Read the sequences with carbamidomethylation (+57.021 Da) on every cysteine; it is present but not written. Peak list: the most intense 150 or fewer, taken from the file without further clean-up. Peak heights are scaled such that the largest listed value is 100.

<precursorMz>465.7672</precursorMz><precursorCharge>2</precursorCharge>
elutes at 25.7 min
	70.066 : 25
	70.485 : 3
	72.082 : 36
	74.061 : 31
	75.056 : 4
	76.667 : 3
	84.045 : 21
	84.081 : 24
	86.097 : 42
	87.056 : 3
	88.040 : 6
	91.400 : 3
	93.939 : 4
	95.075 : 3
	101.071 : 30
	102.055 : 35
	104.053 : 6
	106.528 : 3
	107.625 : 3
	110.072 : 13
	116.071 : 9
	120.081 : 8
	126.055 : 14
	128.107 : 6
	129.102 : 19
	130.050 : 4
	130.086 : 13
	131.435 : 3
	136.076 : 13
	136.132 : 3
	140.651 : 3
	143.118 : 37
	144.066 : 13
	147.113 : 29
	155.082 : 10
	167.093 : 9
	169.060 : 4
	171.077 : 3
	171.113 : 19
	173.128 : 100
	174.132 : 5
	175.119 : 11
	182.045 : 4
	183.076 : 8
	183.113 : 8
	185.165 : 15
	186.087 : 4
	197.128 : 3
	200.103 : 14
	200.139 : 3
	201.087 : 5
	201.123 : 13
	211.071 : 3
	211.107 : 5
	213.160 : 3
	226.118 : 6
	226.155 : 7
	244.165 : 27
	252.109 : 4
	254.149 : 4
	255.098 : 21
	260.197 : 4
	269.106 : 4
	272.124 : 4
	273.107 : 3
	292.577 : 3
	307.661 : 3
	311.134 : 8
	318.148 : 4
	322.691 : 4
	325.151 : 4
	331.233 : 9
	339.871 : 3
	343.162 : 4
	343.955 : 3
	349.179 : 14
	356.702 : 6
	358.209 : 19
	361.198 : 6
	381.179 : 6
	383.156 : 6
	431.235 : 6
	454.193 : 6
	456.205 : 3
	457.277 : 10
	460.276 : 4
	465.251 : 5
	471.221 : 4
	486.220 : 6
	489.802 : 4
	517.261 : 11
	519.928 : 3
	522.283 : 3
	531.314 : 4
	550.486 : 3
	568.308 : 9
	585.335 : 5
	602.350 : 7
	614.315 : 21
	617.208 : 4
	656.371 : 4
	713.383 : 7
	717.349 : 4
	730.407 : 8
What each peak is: [(72.082, "imm. V"), (74.061, "a1"), (84.045, "imm. E-18"), (84.081, "imm. K-17"), (86.097, "imm. L/I"), (101.071, "imm. Q"), (102.055, "imm. E"), (129.102, "y1-18"), (130.086, "y1-17"), (147.113, "y1"), (173.128, "a2"), (174.132, "a2 13C"), (183.113, "b2-18"), (201.123, "b2"), (260.197, "y2"), (272.124, "AAE internal"), (331.233, "y3"), (343.162, "AAEA internal"), (356.702, "y7-18^2"), (460.276, "y4"), (531.314, "y5"), (602.350, "y6"), (713.383, "y7-17"), (730.407, "y7")]
Peptide candidates:
1) TVQAAEALK (prob. 0.99)
PTMs: none; Elemental formula: C40H71N11O14; Calculated monoisotopic mass: 929.5182 Da; Precursor mass error: +1.8 ppm; Protein match: Galactokinase (galk1, A0A671VEI1); Species: Sparus aurata; Stretches of unproven order: T1-V2

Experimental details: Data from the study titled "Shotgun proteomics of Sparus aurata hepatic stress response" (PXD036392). The sample analysed here came from Sparus aurata. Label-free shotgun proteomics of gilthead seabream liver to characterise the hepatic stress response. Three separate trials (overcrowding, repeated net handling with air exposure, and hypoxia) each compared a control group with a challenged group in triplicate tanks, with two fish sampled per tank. The sample: material: liver; trial: net handling; time: 45 days. Digestion was done with trypsin. The spectra were recorded on Q Exactive.